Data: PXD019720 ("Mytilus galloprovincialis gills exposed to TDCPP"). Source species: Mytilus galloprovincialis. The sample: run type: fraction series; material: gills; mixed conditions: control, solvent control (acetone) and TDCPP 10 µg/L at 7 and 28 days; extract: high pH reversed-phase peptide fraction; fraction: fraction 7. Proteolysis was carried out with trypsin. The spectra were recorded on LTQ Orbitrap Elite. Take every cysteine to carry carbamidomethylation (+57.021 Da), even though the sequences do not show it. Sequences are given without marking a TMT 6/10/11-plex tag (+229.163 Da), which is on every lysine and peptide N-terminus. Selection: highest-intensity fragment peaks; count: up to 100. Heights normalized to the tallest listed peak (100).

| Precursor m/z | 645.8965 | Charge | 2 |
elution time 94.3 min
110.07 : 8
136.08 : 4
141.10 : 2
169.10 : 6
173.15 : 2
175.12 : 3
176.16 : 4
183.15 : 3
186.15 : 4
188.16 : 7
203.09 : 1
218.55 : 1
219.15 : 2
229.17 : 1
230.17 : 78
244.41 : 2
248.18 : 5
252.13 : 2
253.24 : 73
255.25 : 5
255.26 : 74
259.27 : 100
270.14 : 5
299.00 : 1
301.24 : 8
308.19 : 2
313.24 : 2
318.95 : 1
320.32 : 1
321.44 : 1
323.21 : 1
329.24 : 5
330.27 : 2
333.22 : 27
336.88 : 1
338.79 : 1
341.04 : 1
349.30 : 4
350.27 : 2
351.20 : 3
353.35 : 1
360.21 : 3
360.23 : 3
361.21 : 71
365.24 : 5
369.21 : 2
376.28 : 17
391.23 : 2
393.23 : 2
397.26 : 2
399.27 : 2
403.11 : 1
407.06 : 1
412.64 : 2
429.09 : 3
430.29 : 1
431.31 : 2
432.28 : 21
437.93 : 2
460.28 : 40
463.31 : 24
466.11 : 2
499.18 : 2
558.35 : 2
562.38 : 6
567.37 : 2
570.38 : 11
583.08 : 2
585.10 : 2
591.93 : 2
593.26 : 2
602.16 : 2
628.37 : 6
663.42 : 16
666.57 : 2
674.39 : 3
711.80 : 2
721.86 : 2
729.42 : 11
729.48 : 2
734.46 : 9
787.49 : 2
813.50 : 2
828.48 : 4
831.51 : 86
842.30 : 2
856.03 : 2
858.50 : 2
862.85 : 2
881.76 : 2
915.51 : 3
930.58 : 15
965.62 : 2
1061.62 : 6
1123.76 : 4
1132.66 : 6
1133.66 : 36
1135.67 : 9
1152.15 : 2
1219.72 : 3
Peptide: MVPATVSK
Confidence: 0.99
Modified residues: only the fixed ones; Molecular formula: C52[13C]8H105N11[15N]2O15S; Theoretical neutral mass: 1289.7783 Da; Intensity explained: 47%; Bond coverage: 7 of 7; Measured neutral mass: 1289.778 Da; Residues the ladder does not order: none
Peak labels: 230.17 (whole tag), 252.13 (int PAT-18), 270.14 (int PAT), 323.21 (y4-18^2), 333.22 (a1), 361.21 (b1), 369.21 (int VPAT), 376.28 (y1), 432.28 (a2), 460.28 (b2), 463.31 (y2), 562.38 (y3), 628.37 (b4), 663.42 (y4), 729.42 (b5), 734.46 (y5), 813.50 (y6-18), 828.48 (b6), 831.51 (y6), 915.51 (b7), 930.58 (y7)